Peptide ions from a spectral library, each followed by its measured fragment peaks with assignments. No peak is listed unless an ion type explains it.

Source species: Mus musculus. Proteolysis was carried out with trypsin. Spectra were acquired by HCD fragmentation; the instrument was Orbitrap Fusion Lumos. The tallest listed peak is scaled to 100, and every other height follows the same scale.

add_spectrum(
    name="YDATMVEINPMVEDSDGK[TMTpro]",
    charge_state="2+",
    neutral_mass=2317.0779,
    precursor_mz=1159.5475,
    mass_to_charge=[104.053, 136.076, 173.092, 203.122, 205.101, 215.085, 229.101, 229.118, 231.116, 233.095, 251.103, 270.109, 279.098, 288.119, 305.214, 332.163, 343.143, 350.135, 360.158, 419.160, 433.171, 451.183, 451.322, 457.212, 461.208, 508.341, 554.228, 564.213, 582.222, 623.368, 663.281, 681.291, 710.401, 792.326, 825.425, 936.459, 954.470, 1053.542, 1184.578, 1263.630, 1281.633, 1377.662, 1395.676, 1508.754],
    h=[7, 25, 7, 15, 7, 7, 17, 13, 20, 19, 12, 26, 28, 19, 12, 14, 8, 24, 16, 19, 37, 13, 31, 7, 8, 100, 12, 16, 13, 20, 10, 14, 55, 10, 29, 16, 60, 36, 13, 12, 82, 8, 23, 12],
    assignment=["imm. M", "imm. Y", "int. AT", "int. MV-CO", "int. TM-CO", "int. TM-H2O", "int. PM", "int. VE", "int. MV", "int. TM", "a2", "int. DAT-H2O", "b2", "int. DAT", "tag ion", "int. TMV", "int. NPM", "b3", "int. MVE", "int. DATM", "b4-H2O", "b4", "y1", "int. PMVE", "int. TMVE", "y2", "a5", "b5-H2O", "b5", "y3", "b6-H2O", "b6", "y4", "b7-H2O", "y5", "y6-H2O", "y6", "y7", "y8", "y9-H2O", "y9", "y10-H2O", "y10", "y11"]
)
P(correct): 99%

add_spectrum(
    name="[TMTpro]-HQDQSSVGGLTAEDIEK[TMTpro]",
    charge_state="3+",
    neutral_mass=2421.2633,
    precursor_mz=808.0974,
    mass_to_charge=[101.071, 110.071, 145.097, 173.092, 244.093, 245.077, 285.670, 305.215, 316.114, 329.183, 343.183, 398.206, 398.699, 407.212, 414.279, 417.162, 441.723, 442.273, 450.728, 451.320, 485.239, 494.245, 534.774, 543.778, 562.351, 563.286, 563.779, 570.332, 572.290, 580.363, 591.794, 600.801, 657.343, 685.359, 693.447, 698.862, 813.420, 882.438, 900.449, 919.504, 937.516, 969.470, 987.486, 1008.551, 1058.553, 1068.539, 1086.559, 1109.604, 1143.568, 1200.590, 1285.679, 1313.679],
    h=[8, 10, 7, 12, 6, 6, 14, 24, 9, 7, 36, 6, 7, 68, 15, 8, 33, 49, 42, 68, 100, 44, 44, 14, 18, 17, 7, 22, 44, 95, 13, 67, 8, 45, 45, 28, 23, 9, 14, 12, 27, 19, 21, 24, 8, 12, 13, 23, 9, 14, 6, 6],
    assignment=["imm. Q", "imm. H", "int. TA-CO", "int. TA", "int. QD", "int. ED", "b2 2+", "tag ion", "int. AED", "int. GGLT", "b3 2+", "b4-H2O 2+", "b4-NH3 2+", "b4 2+", "a1", "int. TAED", "b5-H2O 2+", "b1", "b5 2+", "y1", "b6-H2O 2+", "b6 2+", "b7-H2O 2+", "b7 2+", "y2-H2O", "b8-H2O 2+", "b8-NH3 2+", "b2", "b8 2+", "y2", "b9-H2O 2+", "b9 2+", "b10 2+", "b3", "y3", "b11-H2O 2+", "b4", "b5-H2O", "b5", "y5-H2O", "y5", "b6-H2O", "b6", "y6", "a7", "b7-H2O", "b7", "y7", "b8", "b9", "a10", "b10"]
)
P(correct): 99%

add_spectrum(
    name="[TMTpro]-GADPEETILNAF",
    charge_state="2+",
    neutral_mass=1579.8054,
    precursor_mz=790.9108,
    mass_to_charge=[102.055, 120.081, 158.092, 166.086, 185.092, 186.087, 187.144, 199.108, 199.181, 213.087, 215.139, 227.103, 227.175, 228.134, 231.097, 237.123, 299.171, 305.214, 324.118, 334.139, 338.134, 342.129, 351.166, 356.145, 362.234, 433.273, 447.223, 457.192, 548.300, 645.353, 746.400, 774.395, 875.445, 903.437, 976.489, 986.475, 1004.485, 1089.573, 1099.557, 1117.569, 1230.653],
    h=[6, 3, 8, 3, 2, 7, 3, 1, 2, 9, 2, 7, 1, 11, 1, 3, 5, 2, 1, 2, 2, 1, 1, 9, 2, 6, 2, 1, 100, 8, 2, 43, 3, 23, 2, 40, 26, 2, 6, 6, 2],
    assignment=["imm. E", "imm. F", "int. NA-CO", "y1", "int. DP-CO", "int. NA", "int. TI-CO", "int. PE-CO", "int. IL-CO", "int. DP", "int. TI", "int. PE", "int. IL", "int. LN", "int. ET", "y2", "int. LNA", "tag ion", "int. DPE-H2O", "y3-NH3", "int. PEE-H2O", "int. DPE", "y3", "int. PEE", "b1", "b2", "y4-NH3", "int. PEET", "b3", "b4", "a5", "b5", "a6", "b6", "a7", "b7-H2O", "b7", "a8", "b8-H2O", "b8", "b9"]
)
P(correct): 99%